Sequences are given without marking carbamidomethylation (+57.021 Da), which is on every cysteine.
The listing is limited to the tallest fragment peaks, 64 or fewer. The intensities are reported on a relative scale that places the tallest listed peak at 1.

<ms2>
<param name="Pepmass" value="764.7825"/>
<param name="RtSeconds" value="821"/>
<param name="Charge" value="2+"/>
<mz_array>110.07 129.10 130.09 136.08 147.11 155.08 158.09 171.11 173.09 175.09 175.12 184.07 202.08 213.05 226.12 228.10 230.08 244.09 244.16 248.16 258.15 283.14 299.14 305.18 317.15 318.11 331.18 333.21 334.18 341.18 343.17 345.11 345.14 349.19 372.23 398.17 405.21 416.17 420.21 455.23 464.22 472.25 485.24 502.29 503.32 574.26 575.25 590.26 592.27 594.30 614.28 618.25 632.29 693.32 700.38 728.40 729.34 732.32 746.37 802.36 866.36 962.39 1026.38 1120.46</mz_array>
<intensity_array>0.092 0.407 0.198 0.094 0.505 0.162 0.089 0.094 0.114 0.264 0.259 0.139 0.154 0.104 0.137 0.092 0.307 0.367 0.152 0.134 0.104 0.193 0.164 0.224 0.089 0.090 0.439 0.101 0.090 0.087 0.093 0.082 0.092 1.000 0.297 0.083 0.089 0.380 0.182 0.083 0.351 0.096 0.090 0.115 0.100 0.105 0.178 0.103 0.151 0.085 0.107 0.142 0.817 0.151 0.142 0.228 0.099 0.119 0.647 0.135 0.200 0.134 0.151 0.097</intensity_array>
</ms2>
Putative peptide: NDDGTCSM[+15.9949]PDDGTK
Est. probability: 99%
PTMs: oxidation on M8; Chemical formula: C56H89N17O29S2; Monoisotopic mass: 1527.5454 Da; Precursor error: +3.3 ppm; Backbone bonds with an ion: 9 of 13; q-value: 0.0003; Protein's organism: Caenorhabditis elegans; Stretches of unproven order: N1-D2, G4-T5, S7-M8, P9-D10
Marked peaks:
m/z 147.11: y1
m/z 248.16: y2
m/z 305.18: y3
m/z 420.21: y4
m/z 632.29: y6
m/z 866.36: y8
m/z 1026.38: y9
m/z 230.08: b2
m/z 345.11: b3
m/z 129.10: y1-18
m/z 130.09: y1-17
m/z 614.28: y6-18
m/z 802.36: y8-64
m/z 962.39: y9-64
m/z 1120.46: y11-64
m/z 213.05: b2-17
m/z 202.08: a2

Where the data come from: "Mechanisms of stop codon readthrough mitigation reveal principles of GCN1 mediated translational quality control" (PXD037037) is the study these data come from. Species listed for the study: Caenorhabditis elegans and Homo sapiens. Protein cleavage by trypsin. Measured on Q Exactive HF (HCD).